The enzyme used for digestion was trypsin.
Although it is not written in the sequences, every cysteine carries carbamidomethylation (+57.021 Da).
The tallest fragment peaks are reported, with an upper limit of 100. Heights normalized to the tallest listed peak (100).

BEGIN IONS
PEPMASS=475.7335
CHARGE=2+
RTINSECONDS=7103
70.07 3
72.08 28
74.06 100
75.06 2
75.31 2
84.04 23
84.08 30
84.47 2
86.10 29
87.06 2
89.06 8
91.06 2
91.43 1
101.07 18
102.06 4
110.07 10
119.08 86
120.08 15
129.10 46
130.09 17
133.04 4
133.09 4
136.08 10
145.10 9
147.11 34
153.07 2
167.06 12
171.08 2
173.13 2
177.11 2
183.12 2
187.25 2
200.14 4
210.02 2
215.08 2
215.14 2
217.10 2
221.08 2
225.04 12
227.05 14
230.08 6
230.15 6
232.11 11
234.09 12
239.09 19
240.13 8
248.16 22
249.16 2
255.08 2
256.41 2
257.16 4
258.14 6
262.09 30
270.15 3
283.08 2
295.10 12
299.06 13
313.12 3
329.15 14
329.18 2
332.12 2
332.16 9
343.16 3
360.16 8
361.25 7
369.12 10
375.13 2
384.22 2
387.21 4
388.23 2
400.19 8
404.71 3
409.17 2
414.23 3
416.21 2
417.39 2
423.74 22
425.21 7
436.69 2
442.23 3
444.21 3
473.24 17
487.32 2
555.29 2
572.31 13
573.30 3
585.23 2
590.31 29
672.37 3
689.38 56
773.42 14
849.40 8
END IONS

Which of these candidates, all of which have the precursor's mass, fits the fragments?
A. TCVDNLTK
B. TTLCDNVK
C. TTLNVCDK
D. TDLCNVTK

Selected: A, TCVDNLTK.

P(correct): 99%
Peaks accounted for: 72.08 = imm V, 74.06 = a1, 84.08 = imm K-NH3, 86.10 = imm L/I, 87.06 = imm N, 129.10 = y1-H2O, 130.09 = y1-NH3, 133.04 = imm C(cam), 147.11 = y1, 215.14 = internal-LT, 230.08 = internal-DN, 230.15 = y2-H2O, 234.09 = a2, 248.16 = y2, 262.09 = b2, 329.15 = internal-VDN, 329.18 = internal-NLT, 343.16 = internal-DNL, 361.25 = y3, 375.13 = internal-CVD, 416.21 = y7-H2O 2+, 425.21 = y7 2+, 442.23 = internal-VDNL, 444.21 = internal-DNLT, 572.31 = y5-H2O, 590.31 = y5, 689.38 = y6, 849.40 = y7